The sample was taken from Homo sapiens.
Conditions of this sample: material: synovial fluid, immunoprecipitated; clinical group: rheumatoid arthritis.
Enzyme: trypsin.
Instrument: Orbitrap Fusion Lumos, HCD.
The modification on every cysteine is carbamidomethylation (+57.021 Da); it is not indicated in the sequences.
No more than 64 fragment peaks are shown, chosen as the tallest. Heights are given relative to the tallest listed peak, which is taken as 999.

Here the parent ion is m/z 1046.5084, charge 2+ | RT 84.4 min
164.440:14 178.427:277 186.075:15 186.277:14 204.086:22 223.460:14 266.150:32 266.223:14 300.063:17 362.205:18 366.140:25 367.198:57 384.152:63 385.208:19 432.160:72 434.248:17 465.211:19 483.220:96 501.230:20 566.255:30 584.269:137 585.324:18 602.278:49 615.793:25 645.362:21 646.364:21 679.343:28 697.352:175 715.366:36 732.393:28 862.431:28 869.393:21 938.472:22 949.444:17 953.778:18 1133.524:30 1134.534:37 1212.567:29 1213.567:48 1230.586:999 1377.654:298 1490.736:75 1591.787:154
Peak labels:
362.21: y3
949.44: y8
1133.52: y10
615.79: y11^2+
1377.65: y12
1490.74: y13
1591.79: y14
501.23: b5
602.28: b6
715.37: b7
862.43: b8
1230.59: b12
1213.57: y11-NH3
384.15: b4-H2O
483.22: b5-H2O
584.27: b6-H2O
697.35: b7-H2O
385.21: internal-PSVT
645.36: internal-PSVTLF
1134.53: y10 13C
Top candidate: (carb)-SSPSVTLFPPSSEELETNK [long shot, 35%]
Measured neutral mass: 2091.002 Da